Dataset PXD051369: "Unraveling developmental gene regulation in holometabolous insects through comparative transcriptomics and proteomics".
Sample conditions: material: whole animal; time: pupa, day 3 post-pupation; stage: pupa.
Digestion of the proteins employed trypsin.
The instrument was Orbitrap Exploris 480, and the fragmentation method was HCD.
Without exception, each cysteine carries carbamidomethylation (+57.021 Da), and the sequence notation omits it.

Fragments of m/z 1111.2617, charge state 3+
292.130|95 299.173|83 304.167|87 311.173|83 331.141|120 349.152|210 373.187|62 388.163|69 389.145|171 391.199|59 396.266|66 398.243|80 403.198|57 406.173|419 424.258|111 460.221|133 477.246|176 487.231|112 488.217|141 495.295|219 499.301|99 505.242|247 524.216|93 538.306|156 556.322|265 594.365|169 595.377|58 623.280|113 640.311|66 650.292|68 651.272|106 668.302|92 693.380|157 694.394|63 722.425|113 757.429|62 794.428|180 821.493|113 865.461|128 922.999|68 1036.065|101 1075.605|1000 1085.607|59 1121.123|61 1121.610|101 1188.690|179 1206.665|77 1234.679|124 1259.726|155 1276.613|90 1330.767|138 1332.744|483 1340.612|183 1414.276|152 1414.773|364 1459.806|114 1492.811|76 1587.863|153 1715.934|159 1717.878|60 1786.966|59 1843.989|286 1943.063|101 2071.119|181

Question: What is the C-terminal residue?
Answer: Arginine, symbol R.

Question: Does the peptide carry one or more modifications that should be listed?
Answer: No, there is none to report.

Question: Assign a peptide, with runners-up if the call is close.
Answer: NSFGVYPVGGLAVGAVGAGAGAEAALPLATHGPVQR (99%)

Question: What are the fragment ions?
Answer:
292.130  int SFG
299.173  int GGLA
304.167  int FGV
311.173  int PVGG
331.141  b_3-H2O
349.152  b_3
388.163  b_4-H2O
389.145  b_4-NH3
391.199  int SFGV
406.173  b_4
424.258  int PVGGL
477.246  a_5
487.231  b_5-H2O
488.217  b_5-NH3
495.295  int PVGGLA
499.301  y_4
505.242  b_5
538.306  y_10(2+)
556.322  y_5
640.311  a_6
650.292  b_6-H2O
651.272  b_6-NH3
668.302  b_6
693.380  y_6
794.428  y_7
865.461  y_8
1036.065  y_23(2+)
1075.605  y_10
1085.607  y_24(2+)
1121.123  y_25(2+)
1188.690  y_11
1234.679  y_28(2+)
1259.726  y_12
1330.767  y_13
1332.744  y_30(2+)
1414.276  y_31(2+)
1414.773  y_31(2+)+i
1459.806  y_14
1587.863  y_16
1715.934  y_18
1786.966  y_19
1843.989  y_20
1943.063  y_21
2071.119  y_23

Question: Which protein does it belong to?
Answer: AP complex subunit beta (A0A8R1WL72), residues 738 to 773.

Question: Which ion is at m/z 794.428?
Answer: Peak at m/z 794.428, assigned y_7: the last 7 residues (THGPVQR), charge 1+.

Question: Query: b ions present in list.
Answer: b3, b4, b5 and b6.

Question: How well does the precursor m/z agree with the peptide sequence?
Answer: Theoretical m/z 1111.2564; mass error +4.8 ppm.